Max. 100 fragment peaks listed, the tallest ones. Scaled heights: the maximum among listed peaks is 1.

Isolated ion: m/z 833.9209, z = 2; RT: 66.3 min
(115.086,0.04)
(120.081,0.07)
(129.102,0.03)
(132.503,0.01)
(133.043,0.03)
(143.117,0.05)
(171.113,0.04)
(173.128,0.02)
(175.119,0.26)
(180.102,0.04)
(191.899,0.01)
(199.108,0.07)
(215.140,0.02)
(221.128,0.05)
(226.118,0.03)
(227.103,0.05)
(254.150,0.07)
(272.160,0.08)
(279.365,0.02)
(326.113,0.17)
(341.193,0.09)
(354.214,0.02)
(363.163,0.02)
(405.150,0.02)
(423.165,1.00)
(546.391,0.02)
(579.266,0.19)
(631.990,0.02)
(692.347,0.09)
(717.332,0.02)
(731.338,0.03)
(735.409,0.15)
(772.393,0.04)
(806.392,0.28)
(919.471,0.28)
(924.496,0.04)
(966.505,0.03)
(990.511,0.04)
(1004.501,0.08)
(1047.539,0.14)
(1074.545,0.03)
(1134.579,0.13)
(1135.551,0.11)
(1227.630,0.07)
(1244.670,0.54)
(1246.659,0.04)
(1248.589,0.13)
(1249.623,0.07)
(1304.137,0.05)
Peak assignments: 175.119 = y1, 326.113 = y2, 423.165 = y3, 579.266 = y4, 692.347 = y5, 806.392 = y6, 919.471 = y7, 990.511 = y8, 1047.539 = y9, 1134.579 = y10, 171.113 = b2, 272.160 = b3, 1244.670 = b12, 254.150 = b3-H2O, 731.338 = b8-NH3, 1227.630 = b12-NH3, 143.117 = a2, 215.140 = internal-IT, 363.163 = internal-TFN, 120.081 = imm(F)
Top candidate: GITFNSGALNLRPC(triox)R [good, 90%]
Theoretical neutral mass: 1665.8257 Da | Mass error: +0.9 ppm | Share of listed intensity explained: 72% | Cleavages seen: 12 of 14 | From protein: Cytosol aminopeptidase (S-Lap7, Q500X4) | Protein's organism: Drosophila melanogaster | Residues whose order the peaks leave open: G1-I2, F4-N5

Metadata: The sample originates from Drosophila melanogaster. Conditions of this sample: strain: w1118; material: sperm from seminal vesicles; time: 7 days old; medium: cornmeal medium. Proteolysis was carried out with trypsin. Measurements were performed with Q Exactive as the instrument.